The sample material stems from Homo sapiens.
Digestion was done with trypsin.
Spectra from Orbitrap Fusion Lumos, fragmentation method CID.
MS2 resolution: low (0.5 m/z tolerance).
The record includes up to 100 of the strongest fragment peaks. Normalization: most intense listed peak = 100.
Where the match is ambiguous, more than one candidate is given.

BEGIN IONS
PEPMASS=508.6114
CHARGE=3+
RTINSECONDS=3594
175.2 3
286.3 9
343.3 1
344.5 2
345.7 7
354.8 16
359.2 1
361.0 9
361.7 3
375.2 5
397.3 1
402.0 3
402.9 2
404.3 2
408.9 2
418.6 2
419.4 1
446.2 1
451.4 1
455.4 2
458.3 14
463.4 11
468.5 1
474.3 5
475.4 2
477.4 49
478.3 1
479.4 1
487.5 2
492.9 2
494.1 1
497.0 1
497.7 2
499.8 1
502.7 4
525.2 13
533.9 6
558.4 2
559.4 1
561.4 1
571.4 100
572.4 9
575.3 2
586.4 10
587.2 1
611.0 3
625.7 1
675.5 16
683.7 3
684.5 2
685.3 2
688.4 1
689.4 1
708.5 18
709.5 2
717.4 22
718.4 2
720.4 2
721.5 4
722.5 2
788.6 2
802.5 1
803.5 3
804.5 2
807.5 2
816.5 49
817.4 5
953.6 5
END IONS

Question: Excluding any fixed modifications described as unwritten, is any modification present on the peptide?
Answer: Yes, list a TMT 6/10/11-plex tag on the N-terminus.

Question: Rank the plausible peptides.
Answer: (+229.16)-LDQMVHPVAER (prob. 99%)

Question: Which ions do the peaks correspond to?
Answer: [(175.2, "y1"), (286.3, "y5^2+ or y2-H2O"), (354.8, "y6^2+"), (375.2, "y3"), (458.3, "b2"), (474.3, "y4"), (475.4, "y4 isotope"), (477.4, "b6^2+"), (533.9, "y9^2+"), (571.4, "y5"), (572.4, "y5 isotope"), (575.3, "b8^2+"), (586.4, "b3"), (587.2, "b3 isotope"), (611.0, "b9^2+"), (675.5, "b10^2+"), (708.5, "y6"), (709.5, "y6 isotope"), (717.4, "b4"), (718.4, "b4 isotope"), (807.5, "y7"), (816.5, "b5"), (817.4, "b5 isotope"), (953.6, "b6")]